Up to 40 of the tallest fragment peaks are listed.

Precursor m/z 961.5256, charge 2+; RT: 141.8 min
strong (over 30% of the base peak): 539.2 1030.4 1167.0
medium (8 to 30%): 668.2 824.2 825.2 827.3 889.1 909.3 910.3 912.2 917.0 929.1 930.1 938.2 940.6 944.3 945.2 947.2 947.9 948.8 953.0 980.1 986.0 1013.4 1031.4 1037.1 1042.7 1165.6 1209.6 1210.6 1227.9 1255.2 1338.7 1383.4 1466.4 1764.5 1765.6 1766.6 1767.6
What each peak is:
539.2,y2+
668.2,y3+
909.3,y5+
1209.6,y7+
1338.7,y8+
827.3,b6+
1013.4,b7+
910.3,y5+ isotope
Leading candidate: [+229.1629]-GPLSENWIQEYK[+229.1629]
Posterior probability: 99%
Modifications: a TMT 6/10/11-plex tag on the N-terminus and a TMT 6/10/11-plex tag on K12
Molecular formula: C83[13C]8H138N18[15N]2O25
Calculated monoisotopic mass: 1921.0351 Da
Error: +0.8 ppm
Backbone bonds with an ion: 6 of 11
Source protein: Membrane-associated phosphatidylinositol transfer protein 2 (Pitpnm2, Q6ZPQ6)
Measured neutral mass: 1921.037 Da

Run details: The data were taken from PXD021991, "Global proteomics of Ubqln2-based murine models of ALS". Species listed for the study: Homo sapiens and Mus musculus. Sample details: material: hippocampus; tmt channels: Ubqln2 knockout and wild type littermates mixed; method: TMT10-plex SPS-MS3, Orbitrap Fusion; fraction: 11. Proteolysis was carried out with trypsin. Precursors were fragmented using CID. Fragments were measured at unit resolution, so match them within 0.5 m/z.